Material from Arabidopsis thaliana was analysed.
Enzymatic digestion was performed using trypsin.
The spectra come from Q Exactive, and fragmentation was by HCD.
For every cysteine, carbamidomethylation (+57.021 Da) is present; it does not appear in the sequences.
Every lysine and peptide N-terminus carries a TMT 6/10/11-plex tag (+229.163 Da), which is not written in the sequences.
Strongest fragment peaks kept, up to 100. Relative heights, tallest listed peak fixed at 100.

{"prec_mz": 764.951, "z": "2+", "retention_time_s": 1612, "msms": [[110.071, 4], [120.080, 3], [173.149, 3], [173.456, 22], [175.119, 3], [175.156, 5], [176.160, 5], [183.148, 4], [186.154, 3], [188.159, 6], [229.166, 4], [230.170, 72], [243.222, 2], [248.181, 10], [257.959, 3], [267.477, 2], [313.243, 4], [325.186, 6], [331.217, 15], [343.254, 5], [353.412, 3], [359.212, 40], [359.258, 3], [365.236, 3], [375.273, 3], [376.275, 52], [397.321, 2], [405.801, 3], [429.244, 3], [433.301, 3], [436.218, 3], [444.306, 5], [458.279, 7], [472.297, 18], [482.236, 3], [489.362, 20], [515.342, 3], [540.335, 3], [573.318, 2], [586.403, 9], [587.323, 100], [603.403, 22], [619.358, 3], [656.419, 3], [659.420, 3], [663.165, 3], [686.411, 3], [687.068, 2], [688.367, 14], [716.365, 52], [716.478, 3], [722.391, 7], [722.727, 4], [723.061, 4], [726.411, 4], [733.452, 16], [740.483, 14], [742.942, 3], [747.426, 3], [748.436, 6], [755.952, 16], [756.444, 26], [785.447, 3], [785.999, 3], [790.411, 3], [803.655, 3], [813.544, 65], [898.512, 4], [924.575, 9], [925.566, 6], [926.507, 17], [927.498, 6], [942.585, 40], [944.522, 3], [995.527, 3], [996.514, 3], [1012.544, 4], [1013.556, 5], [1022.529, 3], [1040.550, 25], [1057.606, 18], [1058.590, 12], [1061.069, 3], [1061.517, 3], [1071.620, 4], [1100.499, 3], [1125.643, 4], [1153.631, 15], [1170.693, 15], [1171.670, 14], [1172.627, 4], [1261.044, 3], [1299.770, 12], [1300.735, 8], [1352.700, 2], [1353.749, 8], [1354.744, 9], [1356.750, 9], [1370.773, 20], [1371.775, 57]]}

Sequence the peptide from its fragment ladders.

The uncharged mass of the precursor at m/z 764.951 (2+) is 1527.887 Da.

y-ion series, C-terminus onward, starting at 19.018 (water plus a proton):
y1 376.275: +357.257 = K(+229.16)
y2 489.362: +113.087 = L/I
y3 603.403: +114.041 = N
y4 716.478: +113.075 = L/I
y5 813.544: +97.066 = P
y6 942.585: +129.041 = E
y7 1057.606: +115.021 = D
y8 1170.693: +113.087 = L/I
Step from the final y ion to the whole peptide (MH+): 358.20 = E with the terminal +229.16

Reading from the N-terminal end, the b series starts at a proton (1.007):
b1 359.212: +358.205 = E with the terminal +229.16
b2 472.297: +113.085 = L/I
b3 587.323: +115.026 = D
b4 716.365: +129.042 = E
b6 926.507: +210.142 = a gap, perhaps L/I + P
b7 1040.550: +114.043 = N
b8 1153.631: +113.081 = L/I
Spacing between the final b ion and MH+ minus water: 357.25 = K(+229.16)

The peptide matched here is ELDEPLNLK; its mass is calculated as 1527.891 Da. The masses do not tell L from I, so that choice is not read from the ladders.

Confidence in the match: 99%
Fragment ions: whole tag at 230.170, int(PLN) at 325.186, a1 at 331.217, b1 at 359.212, y1 at 376.275, a2 at 444.306, b2 at 472.297, y2 at 489.362, b3 at 587.323, y3 at 603.403, a4 at 688.367, b4 at 716.365, y4 at 716.478, precursor-18^2+ at 755.952, precursor-17^2+ at 756.444, y5 at 813.544, a6 at 898.512, y6-18 at 924.575, y6-17 at 925.566, b6 at 926.507, y6 at 942.585, b7-18 at 1022.529, b7 at 1040.550, y7 at 1057.606, a8 at 1125.643, b8 at 1153.631, y8 at 1170.693